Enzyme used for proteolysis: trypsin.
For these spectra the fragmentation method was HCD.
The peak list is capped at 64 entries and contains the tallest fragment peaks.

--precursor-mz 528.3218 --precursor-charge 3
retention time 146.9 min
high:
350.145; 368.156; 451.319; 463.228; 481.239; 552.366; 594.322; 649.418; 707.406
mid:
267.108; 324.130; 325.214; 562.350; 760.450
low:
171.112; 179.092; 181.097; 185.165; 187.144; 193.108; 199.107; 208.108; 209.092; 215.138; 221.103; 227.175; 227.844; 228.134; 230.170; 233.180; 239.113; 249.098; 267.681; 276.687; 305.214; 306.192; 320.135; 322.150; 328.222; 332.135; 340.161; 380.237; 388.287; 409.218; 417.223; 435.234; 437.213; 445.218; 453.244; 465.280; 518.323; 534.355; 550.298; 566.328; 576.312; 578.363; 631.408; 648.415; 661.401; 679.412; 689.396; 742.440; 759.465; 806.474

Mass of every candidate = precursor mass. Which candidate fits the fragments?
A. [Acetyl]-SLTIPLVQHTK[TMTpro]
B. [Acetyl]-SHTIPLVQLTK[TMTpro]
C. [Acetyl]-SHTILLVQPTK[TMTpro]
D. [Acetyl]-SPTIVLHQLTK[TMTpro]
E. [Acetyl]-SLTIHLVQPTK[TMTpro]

Answer: C, [Acetyl]-SHTILLVQPTK[TMTpro].

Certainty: 99%
Labelled peaks: 594.322 (b5); 649.418 (y3); 368.156 (b3); 481.239 (b4); 463.228 (b4-H2O); 350.145 (b3-H2O); 552.366 (y2); 707.406 (b6); 451.319 (y1); 267.108 (b2); 325.214 (y3^2); 760.450 (y4-NH3); 249.098 (b2-H2O); 576.312 (b5-H2O); 631.408 (y3-H2O); 453.244 (a4); 380.237 (y4-H2O^2); 340.161 (a3); 171.112 (internal-PT-CO); 239.113 (a2); 228.134 (internal-VQ); 305.214 (tag ion); 806.474 (b7); 689.396 (b6-H2O); 566.328 (a5); 181.097 (internal-PT-H2O); 679.412 (a6); 534.355 (y2-H2O); 276.687 (y2^2); 199.107 (internal-PT); 187.144 (internal-TI-CO); 267.681 (y2-H2O^2); 465.280 (internal-HTIL); 328.222 (internal-TIL); 759.465 (y4-H2O); 227.175 (internal-IL); 215.138 (internal-TI)